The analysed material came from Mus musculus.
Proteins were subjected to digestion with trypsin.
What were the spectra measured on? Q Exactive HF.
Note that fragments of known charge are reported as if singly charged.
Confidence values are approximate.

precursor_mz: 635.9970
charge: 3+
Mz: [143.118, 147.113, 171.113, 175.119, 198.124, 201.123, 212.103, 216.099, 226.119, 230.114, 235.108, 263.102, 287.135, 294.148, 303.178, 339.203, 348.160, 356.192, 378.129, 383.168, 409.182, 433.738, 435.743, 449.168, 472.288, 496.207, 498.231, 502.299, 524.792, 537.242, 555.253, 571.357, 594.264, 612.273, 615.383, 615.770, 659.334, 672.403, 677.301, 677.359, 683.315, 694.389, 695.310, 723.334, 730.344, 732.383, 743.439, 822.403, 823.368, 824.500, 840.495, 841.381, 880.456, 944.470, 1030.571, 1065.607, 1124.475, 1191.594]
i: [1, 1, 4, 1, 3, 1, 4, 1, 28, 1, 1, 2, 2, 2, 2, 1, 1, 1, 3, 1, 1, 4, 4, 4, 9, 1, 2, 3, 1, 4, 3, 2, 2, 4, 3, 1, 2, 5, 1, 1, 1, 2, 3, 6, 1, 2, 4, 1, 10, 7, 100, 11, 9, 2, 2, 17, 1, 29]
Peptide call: ASAGPGGGGTQPQPQLNQLK, probability 0.99
Modified residues: none | Theoretical neutral mass: 1904.9704 Da | Precursor error: -0.7 ppm | Matched intensity: 64% | Protein match: Probable ATP-dependent RNA helicase DDX6 (Ddx6, P54823) | Observed mass: 1904.969 Da | Stretches of unproven order: A1-A3, P5-G7, T10-Q11, P12-Q13, N17-L19
Fragment ions: y(1) at 147.11; int(QP-28) at 198.12; b(3)-18 at 212.10; int(SAG) at 216.10; int(QP) at 226.12; b(3) at 230.11; b(4) at 287.14; int(PQL) at 339.20; int(QLN) at 356.19; b(7) at 498.23; y(4) at 502.30; y(9)-17^2 at 524.79; b(8)-18 at 537.24; b(8) at 555.25; b(9)-18 at 594.26; b(9) at 612.27; y(5) at 615.38; int(PQLNQL) at 694.39; b(10)-18 at 695.31; y(6) at 743.44; b(11)-18 at 823.37; y(7) at 840.50; b(11) at 841.38; y(9) at 1065.61